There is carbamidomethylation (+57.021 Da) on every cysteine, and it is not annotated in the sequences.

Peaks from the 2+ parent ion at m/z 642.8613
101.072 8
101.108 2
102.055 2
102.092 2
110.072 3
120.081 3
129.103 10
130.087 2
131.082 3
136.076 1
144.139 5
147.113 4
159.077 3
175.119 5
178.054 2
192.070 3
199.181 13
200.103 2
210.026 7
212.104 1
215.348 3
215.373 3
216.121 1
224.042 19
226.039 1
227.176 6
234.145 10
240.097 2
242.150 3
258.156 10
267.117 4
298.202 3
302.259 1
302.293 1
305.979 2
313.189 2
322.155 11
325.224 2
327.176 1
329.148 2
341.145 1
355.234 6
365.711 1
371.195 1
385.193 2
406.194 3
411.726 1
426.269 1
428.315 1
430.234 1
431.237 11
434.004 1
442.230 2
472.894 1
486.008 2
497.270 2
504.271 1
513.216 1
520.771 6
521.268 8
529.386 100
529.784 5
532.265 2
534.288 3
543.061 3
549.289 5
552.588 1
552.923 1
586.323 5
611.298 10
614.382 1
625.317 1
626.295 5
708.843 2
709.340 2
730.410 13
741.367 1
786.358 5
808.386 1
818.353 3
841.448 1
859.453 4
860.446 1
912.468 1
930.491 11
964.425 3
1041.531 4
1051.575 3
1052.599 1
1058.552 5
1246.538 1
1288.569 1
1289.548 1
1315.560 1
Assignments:
m/z 147.113: y1
m/z 234.145: y2
m/z 406.194: y4
m/z 534.288: y5
m/z 730.410: y7
m/z 365.711: y7^2
m/z 859.453: y8
m/z 430.234: y8^2
m/z 930.491: y9
m/z 1058.552: y10
m/z 586.323: y11^2
m/z 227.176: b2
m/z 355.234: b3
m/z 426.269: b4
m/z 1051.575: b10
m/z 129.103: y1-18
m/z 130.087: y1-17
m/z 841.448: y8-18
m/z 1041.531: y10-17
m/z 520.771: y10-18^2
m/z 521.268: y10-17^2
m/z 199.181: a2
m/z 313.189: internal-LQA
m/z 325.224: internal-PVK
m/z 329.148: internal-QAE
m/z 442.230: internal-LQAE
m/z 497.270: internal-PVKGD
m/z 101.072: Imm-Q
m/z 101.108: Imm-K
m/z 102.055: Imm-E
Best hit: ILQAEPVKGDSK
Chance of being right: 0.99
Mods: none | Molecular formula: C56H97N15O19 | Calculated mass: 1283.7085 Da | Error: -0.4 ppm | Explained intensity: 33% | Backbone bonds with an ion: 9 of 11 | Protein: TLDc domain-containing protein (Esi_0010_0088, D8LBZ9) | Taxon: Ectocarpus siliculosus | Precursor neutral mass: 1283.708 Da | Order not fixed by the main ion series: P6-V7, G9-D10

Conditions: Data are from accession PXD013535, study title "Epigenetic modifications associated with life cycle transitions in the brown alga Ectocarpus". The origin of the sample is Ectocarpus siliculosus. Sample conditions: strain: Ec32; material: histones from isolated nuclei; extract: acid-extracted histones, SDS-PAGE gel band, protease digest. Peptides were produced with trypsin as the protease. Run on Q Exactive HF-X, fragmented with HCD.